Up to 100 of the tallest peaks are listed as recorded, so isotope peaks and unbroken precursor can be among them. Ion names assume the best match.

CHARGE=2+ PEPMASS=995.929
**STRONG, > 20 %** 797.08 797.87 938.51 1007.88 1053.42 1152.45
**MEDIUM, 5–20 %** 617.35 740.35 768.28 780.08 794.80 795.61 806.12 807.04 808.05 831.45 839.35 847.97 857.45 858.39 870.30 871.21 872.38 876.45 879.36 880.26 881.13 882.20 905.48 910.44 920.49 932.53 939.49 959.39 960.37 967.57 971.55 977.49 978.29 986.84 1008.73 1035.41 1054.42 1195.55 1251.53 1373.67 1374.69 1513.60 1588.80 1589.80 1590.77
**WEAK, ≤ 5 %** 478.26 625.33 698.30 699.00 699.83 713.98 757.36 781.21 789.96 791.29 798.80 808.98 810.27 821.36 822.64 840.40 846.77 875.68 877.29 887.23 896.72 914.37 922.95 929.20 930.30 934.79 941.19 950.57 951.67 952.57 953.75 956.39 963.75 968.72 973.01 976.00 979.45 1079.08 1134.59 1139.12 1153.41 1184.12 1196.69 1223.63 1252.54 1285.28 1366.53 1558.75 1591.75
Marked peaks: 768.28: y6, 956.39: y8, 1053.42: y9, 1152.45: y10, 1251.53: y11, 1366.53: y12, 1513.60: y13, 757.36: y13^2, 478.26: b4, 625.33: b5, 740.35: b6, 839.35: b7, 938.51: b8, 1223.63: b11, 905.48: b16^2, 821.36: b7-H2O, 920.49: b8-H2O, 910.44: a8, 1195.55: a11, 840.40: b7 13C, 939.49: b8 13C, 1054.42: y9 13C, 1153.41: y10 13C, 1252.54: y11 13C
Best match: KFSDFDVVPSTSC[Carbamidomethyl]SHDY - high
Modifications: carbamidomethylation on C13
Formula: C87H123N21O31S
Monoisotopic mass: 1989.8415 Da
Backbone bonds with an ion: 8 of 16
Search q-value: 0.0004
Protein: Cubilin (CUBN, O60494)
Residues: 3079-3095

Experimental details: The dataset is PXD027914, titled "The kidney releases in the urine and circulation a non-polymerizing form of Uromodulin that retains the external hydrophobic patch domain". Taxon: Homo sapiens. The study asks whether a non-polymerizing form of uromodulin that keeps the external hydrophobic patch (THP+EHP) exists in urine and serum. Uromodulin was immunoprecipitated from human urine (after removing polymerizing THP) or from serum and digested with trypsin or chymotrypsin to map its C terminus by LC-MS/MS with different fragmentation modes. The proteins underwent chymotrypsin digestion. Fragmentation method: CID. Fragments were measured at unit resolution, so match them within 0.5 m/z.